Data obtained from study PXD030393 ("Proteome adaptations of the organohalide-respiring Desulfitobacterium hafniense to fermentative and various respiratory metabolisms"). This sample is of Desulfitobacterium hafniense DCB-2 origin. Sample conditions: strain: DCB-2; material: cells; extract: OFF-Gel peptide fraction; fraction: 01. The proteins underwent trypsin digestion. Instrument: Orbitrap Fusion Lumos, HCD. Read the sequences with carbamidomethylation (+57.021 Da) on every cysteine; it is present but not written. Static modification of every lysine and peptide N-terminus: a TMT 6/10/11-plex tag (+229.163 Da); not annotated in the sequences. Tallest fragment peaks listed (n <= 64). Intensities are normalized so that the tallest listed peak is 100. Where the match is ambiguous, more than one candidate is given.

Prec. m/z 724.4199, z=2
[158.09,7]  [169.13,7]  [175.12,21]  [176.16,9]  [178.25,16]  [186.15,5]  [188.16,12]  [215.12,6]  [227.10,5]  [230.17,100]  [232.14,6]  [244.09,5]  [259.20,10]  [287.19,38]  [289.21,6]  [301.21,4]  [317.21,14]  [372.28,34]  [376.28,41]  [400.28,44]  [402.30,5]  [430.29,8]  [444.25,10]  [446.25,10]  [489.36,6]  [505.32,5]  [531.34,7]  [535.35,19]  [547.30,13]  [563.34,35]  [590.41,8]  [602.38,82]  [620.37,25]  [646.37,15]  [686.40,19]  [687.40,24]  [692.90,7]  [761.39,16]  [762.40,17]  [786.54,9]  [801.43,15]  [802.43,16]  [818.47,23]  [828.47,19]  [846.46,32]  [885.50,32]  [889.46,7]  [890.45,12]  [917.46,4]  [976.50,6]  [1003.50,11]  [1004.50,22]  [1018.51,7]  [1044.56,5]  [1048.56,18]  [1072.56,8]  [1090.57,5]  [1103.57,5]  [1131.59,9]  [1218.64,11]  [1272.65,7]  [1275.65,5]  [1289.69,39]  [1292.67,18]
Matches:
1) GLYGPEPQ[Deamidated]K	0.99
Formula: C61[13C]8H108N12[15N]2O19
Calculated monoisotopic mass: 1446.8124 Da
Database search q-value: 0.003
Protein match: 3-chloro-4-hydroxyphenylacetate reductive dehalogenase (cprA, P81594)
Position in protein: 105-113
Species: Desulfitobacterium hafniense
Measured neutral mass: 1446.825 Da
Residues whose order the peaks leave open: P5-E6
Peak assignments: {"tag ion": 230.17, "y3": 602.38, "b2": 400.28, "y1": 376.28, "b1": 287.19, "b3": 563.34, "a2": 372.28, "b6": 846.46, "y6": 885.50, "b4": 620.37, "a6": 818.47, "a3": 535.35, "y5": 828.47, "y7": 1048.56, "a1": 259.20, "b8": 1072.56, "int PE": 227.10, "y2": 505.32, "a8": 1044.56}